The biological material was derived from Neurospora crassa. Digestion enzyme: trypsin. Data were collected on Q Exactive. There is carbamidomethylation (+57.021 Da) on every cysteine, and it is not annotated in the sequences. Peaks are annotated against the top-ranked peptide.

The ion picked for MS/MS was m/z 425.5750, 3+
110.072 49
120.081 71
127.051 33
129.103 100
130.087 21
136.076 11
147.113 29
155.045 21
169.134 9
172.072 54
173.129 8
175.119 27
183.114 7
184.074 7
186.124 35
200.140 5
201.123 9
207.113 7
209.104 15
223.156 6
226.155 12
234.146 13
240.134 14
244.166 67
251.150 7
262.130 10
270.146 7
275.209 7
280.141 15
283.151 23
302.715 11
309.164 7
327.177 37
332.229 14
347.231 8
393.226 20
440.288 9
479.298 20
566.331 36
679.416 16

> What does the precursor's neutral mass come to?
The value is 1273.703 Da, the product of (m/z − 1.00728) and 3.

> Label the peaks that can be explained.
129.103 (y1-H2O), 120.081 (F immonium), 110.072 (H immonium), 147.113 (y1), 130.087 (y1-NH3), 393.226 (b4), 280.141 (b3), 209.104 (b2), 234.146 (y2), 262.130 (b3-H2O), 347.231 (y3)

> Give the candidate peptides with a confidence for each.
{"HAALFTSTVLSK": "99%"}

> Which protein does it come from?
Thiamine thiazole synthase (NCU06110, Q1K6I4), residues 158 to 169.

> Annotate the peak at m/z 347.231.
The peak at m/z 347.231 belongs to y3, i.e. the last 3 residues (LSK), charge 1+.

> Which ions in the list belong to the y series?
y1, y2 and y3.

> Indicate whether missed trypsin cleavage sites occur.
Missed cleavages: none.